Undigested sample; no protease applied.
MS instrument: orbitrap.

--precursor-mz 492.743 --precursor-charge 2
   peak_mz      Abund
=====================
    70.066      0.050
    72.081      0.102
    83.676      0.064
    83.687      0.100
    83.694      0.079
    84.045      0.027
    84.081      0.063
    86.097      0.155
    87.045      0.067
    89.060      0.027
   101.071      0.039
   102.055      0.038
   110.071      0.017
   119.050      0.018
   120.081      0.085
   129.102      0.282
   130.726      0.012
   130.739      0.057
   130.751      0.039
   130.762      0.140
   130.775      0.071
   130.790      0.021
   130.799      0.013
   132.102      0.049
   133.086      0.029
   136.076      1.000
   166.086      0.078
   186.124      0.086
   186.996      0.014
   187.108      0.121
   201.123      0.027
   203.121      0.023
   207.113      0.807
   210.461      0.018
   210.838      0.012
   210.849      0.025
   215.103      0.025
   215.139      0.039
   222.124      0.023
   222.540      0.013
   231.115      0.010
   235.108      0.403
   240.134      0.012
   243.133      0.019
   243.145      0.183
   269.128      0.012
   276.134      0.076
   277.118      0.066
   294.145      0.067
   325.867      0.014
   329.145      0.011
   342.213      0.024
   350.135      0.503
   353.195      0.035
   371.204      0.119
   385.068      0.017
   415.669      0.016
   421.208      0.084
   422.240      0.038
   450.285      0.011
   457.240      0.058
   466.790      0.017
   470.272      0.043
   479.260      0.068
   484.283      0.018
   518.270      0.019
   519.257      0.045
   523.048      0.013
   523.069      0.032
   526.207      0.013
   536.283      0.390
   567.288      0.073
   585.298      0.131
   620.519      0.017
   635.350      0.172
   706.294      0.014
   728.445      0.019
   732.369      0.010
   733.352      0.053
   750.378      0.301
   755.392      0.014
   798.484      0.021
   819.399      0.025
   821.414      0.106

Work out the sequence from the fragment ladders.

Precursor m/z 492.743 at 2+ works out to 983.471 Da neutral mass.

From a start of water plus a proton (19.018), the y ions read from the C-terminal end:
y1 166.086: +147.068 = F
y2 294.145: +128.059 = Q
y3 422.240: +128.095 = K
y4 479.260: +57.020 = G
y5 536.283: +57.023 = G
y6 635.350: +99.067 = V
y7 750.378: +115.028 = D
y8 821.414: +71.036 = A
What is left from the last y ion to MH+: 163.06 = Y

b ladder (N-terminus first), start = proton (1.007):
b2 235.108: +234.101 = maybe A + Y, or F + S, or H + P; order not shown
b3 350.135: +115.027 = D
b(n) 819.399: +469.264 = unidentified residues
The whole peptide (MH+ - H2O) lies 147.07 above the last b ion, matching F

It matches YADVGGKQF, which is 983.471 Da by calculation.

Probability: 99%
Ions assigned: Y immonium (136.076), a2 (207.113), b3 (350.135), b2 (235.108), y5 (536.283), y7 (750.378), int(GGK) (243.145), y6 (635.350), int(DV-CO) (187.108), int(GGKQ) (371.204), y8 (821.414), V immonium (72.081), int(GK) (186.124), F immonium (120.081), y1 (166.086), y2-H2O (276.134), y4 (479.260), y2 (294.145), y2-NH3 (277.118), K-NH3 immonium (84.081), y7-NH3 (733.352), y5-NH3 (519.257), Q immonium (101.071), y3 (422.240), Q-NH3 immonium (84.045), b8 (819.399), int(DV) (215.103), int(VGGK) (342.213), y4++ (240.134), int(DVGG) (329.145), y7-H2O (732.369)